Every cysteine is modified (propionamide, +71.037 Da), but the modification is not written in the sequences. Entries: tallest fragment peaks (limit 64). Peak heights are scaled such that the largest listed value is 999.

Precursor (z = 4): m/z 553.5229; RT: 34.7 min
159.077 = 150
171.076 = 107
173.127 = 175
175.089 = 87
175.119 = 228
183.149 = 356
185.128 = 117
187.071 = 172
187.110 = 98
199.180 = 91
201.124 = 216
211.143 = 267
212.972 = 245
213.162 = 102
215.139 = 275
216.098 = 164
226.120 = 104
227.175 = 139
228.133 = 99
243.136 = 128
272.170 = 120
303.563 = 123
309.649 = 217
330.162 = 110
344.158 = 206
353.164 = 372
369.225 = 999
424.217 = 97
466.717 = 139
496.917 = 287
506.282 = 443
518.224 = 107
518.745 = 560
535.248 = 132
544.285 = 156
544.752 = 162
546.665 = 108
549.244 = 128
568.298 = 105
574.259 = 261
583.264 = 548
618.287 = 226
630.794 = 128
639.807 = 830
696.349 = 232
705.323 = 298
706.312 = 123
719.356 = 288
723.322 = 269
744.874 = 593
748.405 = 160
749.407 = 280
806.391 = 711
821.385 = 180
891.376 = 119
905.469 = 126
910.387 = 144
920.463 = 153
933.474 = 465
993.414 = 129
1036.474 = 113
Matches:
- KDYQTSPLLESQAEDHPPR, confident
Monoisotopic mass: 2210.0604 Da | Intensity explained: 65% | Neutral mass: 2210.062 Da | Stretches of unproven order: K1-Q4, T5-S6, S11-Q12, A13-D15
Peaks accounted for:
159.077 = 150 [unknown]
171.076 = 107 [unknown]
173.127 = 175 [unknown]
175.089 = 87 [unknown]
175.119 = 228 [y(1)+]
183.149 = 356 [internal-PL-CO]
185.128 = 117 [unknown]
187.071 = 172 [unknown]
187.110 = 98 [unknown]
199.180 = 91 [internal-LL-CO]
201.124 = 216 [unknown]
211.143 = 267 [internal-PL]
212.972 = 245 [unknown]
213.162 = 102 [unknown]
215.139 = 275 [unknown]
216.098 = 164 [internal-SQ]
226.120 = 104 [b(2)-H2O+]
227.175 = 139 [internal-LL]
228.133 = 99 [unknown]
243.136 = 128 [unknown]
272.170 = 120 [y(2)+]
303.563 = 123 [unknown]
309.649 = 217 [b(5)-H2O++]
330.162 = 110 [internal-LES]
344.158 = 206 [unknown]
353.164 = 372 [b(6)-H2O++]
369.225 = 999 [y(3)+]
424.217 = 97 [unknown]
466.717 = 139 [y(8)-NH3++]
496.917 = 287 [y(13)+++]
506.282 = 443 [y(4)+]
518.224 = 107 [b(4)-NH3+]
518.745 = 560 [y(9)++]
535.248 = 132 [b(4)+]
544.285 = 156 [unknown]
544.752 = 162 [unknown]
546.665 = 108 [unknown]
549.244 = 128 [unknown]
568.298 = 105 [unknown]
574.259 = 261 [y(10)-H2O++]
583.264 = 548 [y(10)++]
618.287 = 226 [b(5)-H2O+]
630.794 = 128 [y(11)-H2O++]
639.807 = 830 [y(11)++]
696.349 = 232 [y(12)++]
705.323 = 298 [b(6)-H2O+]
706.312 = 123 [b(6)-NH3+]
719.356 = 288 [unknown]
723.322 = 269 [b(6)+]
744.874 = 593 [y(13)++]
748.405 = 160 [unknown]
749.407 = 280 [unknown]
806.391 = 711 [unknown]
821.385 = 180 [y(7)+]
891.376 = 119 [unknown]
905.469 = 126 [a(8)+]
910.387 = 144 [unknown]
920.463 = 153 [unknown]
933.474 = 465 [b(8)+]
993.414 = 129 [unknown]
1036.474 = 113 [y(9)+]

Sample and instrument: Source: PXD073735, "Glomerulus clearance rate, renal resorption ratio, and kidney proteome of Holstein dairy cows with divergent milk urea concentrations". Sample from Bos taurus. Sample conditions: strain: German Holstein; material: kidney cortex and medulla; medium: total mixed ration, 15% crude protein. The protease here was trypsin. Which instrument? Q Exactive HF.